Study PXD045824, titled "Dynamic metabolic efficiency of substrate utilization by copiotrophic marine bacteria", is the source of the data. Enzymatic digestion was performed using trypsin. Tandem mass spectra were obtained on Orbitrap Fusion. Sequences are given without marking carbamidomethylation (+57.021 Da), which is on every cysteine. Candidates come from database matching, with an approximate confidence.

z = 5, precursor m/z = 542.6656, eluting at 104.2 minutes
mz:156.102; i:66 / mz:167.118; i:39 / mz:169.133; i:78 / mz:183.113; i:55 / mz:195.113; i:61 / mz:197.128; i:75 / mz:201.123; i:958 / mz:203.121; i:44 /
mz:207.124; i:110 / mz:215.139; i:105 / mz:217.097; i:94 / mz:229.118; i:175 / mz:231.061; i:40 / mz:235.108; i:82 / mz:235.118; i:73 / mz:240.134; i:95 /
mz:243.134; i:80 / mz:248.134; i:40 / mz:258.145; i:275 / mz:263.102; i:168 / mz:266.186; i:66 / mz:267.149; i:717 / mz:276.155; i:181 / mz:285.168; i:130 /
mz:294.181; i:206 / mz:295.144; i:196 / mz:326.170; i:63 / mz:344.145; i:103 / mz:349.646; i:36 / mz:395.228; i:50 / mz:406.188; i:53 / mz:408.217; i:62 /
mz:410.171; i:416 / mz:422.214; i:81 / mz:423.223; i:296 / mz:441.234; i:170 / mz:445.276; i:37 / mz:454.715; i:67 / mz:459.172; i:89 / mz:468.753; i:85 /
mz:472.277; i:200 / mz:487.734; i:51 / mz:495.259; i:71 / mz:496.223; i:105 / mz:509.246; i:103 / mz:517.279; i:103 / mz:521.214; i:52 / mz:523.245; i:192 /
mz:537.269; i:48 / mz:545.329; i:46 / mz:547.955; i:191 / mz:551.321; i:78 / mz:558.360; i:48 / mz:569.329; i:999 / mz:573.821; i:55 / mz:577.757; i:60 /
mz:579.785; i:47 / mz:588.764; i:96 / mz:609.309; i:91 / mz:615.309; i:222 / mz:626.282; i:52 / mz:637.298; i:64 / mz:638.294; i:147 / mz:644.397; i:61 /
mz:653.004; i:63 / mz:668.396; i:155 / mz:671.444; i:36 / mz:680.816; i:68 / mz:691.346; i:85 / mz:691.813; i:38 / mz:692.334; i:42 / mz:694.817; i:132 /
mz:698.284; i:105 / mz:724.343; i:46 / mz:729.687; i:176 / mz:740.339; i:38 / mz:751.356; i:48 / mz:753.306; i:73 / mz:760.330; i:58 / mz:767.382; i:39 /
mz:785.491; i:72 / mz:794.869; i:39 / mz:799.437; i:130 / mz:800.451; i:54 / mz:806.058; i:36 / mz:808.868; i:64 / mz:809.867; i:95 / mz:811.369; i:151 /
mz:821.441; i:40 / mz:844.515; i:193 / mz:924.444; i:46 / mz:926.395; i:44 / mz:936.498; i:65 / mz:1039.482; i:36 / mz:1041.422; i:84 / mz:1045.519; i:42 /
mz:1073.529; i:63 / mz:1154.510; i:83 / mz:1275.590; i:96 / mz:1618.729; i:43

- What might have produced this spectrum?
  1) FFDIDDISDHRSDLPHMVPPVEK, 99%

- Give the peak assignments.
  y5 at 569.329, int. IS at 201.123, a2 at 267.149, b3 at 410.171, int. PPVE at 423.223, y2-H2O at 258.145, y16^3 at 615.309, int. VPP at 294.181, y4 at 472.277, b2 at 295.144, y14^3 at 547.955, y2 at 276.155, y19^3 at 729.687, int. DI at 229.118, int. FD at 263.102, y6 at 668.396, y5^2 at 285.168, y7 at 799.437, int. PH-CO at 207.124, int. SDHR at 496.223, y9^2 at 517.279, int. DID at 344.145, int. DIDD at 459.172, y18^3 at 691.346, y8^2 at 468.753, int. FD-CO at 235.108, int. VP-CO at 169.133, y5-H2O at 551.321, int. VP at 197.128, int. PH at 235.118, b6 at 753.306, y8 at 936.498, y17^3 at 653.004, int. DLP at 326.170, int. PP at 195.113, y10^2 at 573.821, int. IS-H2O at 183.113, int. DD at 231.061, int. PP-CO at 167.118, y20^3 at 767.382

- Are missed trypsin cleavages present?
  Uncut after R11; total 1.

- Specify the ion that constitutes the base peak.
  m/z 569.329 = y5; the last 5 residues (PPVEK), charge 1+.

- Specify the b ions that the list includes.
  b2, b3 and b6.

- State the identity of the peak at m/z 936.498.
  m/z 936.498: y8, the last 8 residues (HMVPPVEK), charge 1+.